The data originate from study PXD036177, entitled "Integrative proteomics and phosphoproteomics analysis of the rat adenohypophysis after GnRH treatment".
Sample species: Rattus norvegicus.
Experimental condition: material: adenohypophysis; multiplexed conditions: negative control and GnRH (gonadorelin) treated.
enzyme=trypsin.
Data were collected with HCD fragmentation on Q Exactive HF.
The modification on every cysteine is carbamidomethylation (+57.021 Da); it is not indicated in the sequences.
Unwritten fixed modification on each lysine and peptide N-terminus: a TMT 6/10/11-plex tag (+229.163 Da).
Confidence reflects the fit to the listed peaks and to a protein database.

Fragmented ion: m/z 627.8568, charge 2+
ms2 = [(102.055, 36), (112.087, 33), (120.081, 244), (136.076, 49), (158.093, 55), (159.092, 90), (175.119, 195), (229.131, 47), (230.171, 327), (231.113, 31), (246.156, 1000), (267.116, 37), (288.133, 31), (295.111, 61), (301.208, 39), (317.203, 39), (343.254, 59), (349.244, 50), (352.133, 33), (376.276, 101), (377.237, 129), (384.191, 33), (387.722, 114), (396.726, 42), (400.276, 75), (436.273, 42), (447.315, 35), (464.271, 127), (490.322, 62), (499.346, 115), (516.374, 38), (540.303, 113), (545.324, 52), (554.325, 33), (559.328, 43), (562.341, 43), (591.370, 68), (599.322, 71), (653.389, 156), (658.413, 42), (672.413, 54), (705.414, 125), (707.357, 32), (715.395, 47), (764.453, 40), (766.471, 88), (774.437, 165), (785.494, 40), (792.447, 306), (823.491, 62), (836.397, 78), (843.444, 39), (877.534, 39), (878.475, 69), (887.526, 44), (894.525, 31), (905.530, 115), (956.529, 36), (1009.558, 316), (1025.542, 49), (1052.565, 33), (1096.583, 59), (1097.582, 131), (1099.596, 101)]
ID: FYLLGADAR 99%
PTMs: only the fixed ones; Molecular formula: C56[13C]4H92N13[15N]O15; Cleavages seen: 8 of 8; From protein: Sarcosine dehydrogenase, mitochondrial (Sardh, Q64380); Species: Rattus norvegicus; Precursor neutral mass: 1253.699 Da; Residues whose order the peaks leave open: none
Fragment matches:
y2: 246.156
intact tag: 230.171
b7: 1009.558
imm. F: 120.081
y1: 175.119
b3: 653.389
b1: 377.237
b2: 540.303
b4: 766.471
y8: 878.475
b5: 823.491
y1-NH3: 158.093
a1: 349.244
imm. Y: 136.076
y2-NH3: 229.131
imm. R-NH3: 112.087
b6: 894.525